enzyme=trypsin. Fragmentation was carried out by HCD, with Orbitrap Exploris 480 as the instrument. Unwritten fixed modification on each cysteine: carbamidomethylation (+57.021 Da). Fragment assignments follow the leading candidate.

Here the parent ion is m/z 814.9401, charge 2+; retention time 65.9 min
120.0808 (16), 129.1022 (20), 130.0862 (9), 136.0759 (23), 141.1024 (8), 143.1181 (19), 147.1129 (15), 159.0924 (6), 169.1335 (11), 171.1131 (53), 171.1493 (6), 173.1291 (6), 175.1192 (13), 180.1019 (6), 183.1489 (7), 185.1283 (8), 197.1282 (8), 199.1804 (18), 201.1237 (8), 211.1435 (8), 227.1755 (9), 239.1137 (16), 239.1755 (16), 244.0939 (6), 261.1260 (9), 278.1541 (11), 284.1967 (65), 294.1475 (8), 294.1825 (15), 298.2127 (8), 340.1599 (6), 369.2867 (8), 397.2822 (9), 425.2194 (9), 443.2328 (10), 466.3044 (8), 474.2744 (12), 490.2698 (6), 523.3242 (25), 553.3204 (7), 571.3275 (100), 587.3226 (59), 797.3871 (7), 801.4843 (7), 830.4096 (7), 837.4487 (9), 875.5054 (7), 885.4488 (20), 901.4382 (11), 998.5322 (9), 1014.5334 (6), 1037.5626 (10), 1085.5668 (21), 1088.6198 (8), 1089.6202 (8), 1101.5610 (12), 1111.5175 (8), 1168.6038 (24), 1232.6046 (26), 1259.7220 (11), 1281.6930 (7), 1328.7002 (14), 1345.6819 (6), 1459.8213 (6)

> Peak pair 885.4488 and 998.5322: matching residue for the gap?
The peaks are 113.0834 apart, matching leucine or isoleucine (L/I) with residue mass 113.0841.

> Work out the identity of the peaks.
y(1)-H2O 129.1022, y(1)-NH3 130.0862, a(2) 143.1181, y(1) 147.1129, int. PV-CO 169.1335, b(2) 171.1131, int. SL-CO 173.1291, int. AL 185.1283, int. PV 197.1282, int. LI-CO 199.1804, int. SL 201.1237, int. LI 227.1755, int. NE 244.0939, y(2)-NH3 261.1260, y(2) 278.1541, b(3) 284.1967, int. PPV 294.1825, int. ALI 298.2127, a(4) 369.2867, b(4) 397.2822, int. PPVM 425.2194, y(8)(2+) 443.2328, y(4) 474.2744, y(5) 571.3275, y(7)-NH3 797.3871, y(8) 885.4488, y(9) 998.5322, y(10) 1085.5668, y(11)-CH4SO 1168.6038, y(11) 1232.6046, y(12)-CH4SO 1281.6930, y(12) 1345.6819

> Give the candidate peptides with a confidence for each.
1. VALIM(+15.99)SLANEPPVMK (confidence 0.95)

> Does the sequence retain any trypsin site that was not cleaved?
Missed sites: 0.

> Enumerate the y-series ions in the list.
y1, y2, y4, y5, y8, y9, y10, y11 and y12.

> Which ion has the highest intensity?
m/z 571.3275 is identified as y(5), representing the last 5 residues (PPVMK), charge 1+.

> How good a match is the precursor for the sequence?
The computed m/z is 814.9411; the error is therefore -1.3 ppm.